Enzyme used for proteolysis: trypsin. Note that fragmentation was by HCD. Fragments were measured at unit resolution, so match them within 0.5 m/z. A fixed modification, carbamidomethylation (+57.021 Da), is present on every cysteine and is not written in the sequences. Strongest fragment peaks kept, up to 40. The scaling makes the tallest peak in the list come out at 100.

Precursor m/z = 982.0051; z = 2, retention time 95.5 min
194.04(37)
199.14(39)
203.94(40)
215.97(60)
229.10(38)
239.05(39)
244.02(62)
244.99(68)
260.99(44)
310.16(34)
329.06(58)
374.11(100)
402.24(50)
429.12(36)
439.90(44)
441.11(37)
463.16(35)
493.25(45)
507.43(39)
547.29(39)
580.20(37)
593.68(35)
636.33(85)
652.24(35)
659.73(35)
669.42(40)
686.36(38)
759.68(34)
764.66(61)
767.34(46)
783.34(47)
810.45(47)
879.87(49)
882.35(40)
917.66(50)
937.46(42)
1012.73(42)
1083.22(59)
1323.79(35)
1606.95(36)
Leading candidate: no confident match
Observed mass: 1961.996 Da